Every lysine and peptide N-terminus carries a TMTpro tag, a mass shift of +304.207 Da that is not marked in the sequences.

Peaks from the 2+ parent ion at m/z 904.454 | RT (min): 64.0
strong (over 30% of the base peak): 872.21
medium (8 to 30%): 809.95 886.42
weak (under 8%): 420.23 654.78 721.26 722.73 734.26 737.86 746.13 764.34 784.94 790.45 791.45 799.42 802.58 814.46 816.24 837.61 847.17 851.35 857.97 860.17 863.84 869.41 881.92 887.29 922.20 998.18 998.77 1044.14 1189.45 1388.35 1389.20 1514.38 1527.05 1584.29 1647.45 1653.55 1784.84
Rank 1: DM(ox)QDFSPESK - 90%
Modified residues: oxidation on M2
Explained intensity: 10%
Precursor neutral mass: 1806.893 Da
Identified fragments: 764.34: y4, 851.35: y5, 420.23: b1, 809.95: b4

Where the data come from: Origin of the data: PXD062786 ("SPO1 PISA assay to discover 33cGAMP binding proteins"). Species of origin: Bacillus phage SPO1. Sample conditions: material: phage-infected cell lysate; extract: soluble protein after heat treatment (PISA); multiplexed conditions: buffer control, 3′3′-cGAMP 200 µM, 3′3′-cGG 200 µM; heat gradient 48–58 °C. Proteins were cut into peptides with trypsin. Measured on Orbitrap Eclipse (CID). Low-resolution MS/MS; allow 0.5 m/z on fragment masses.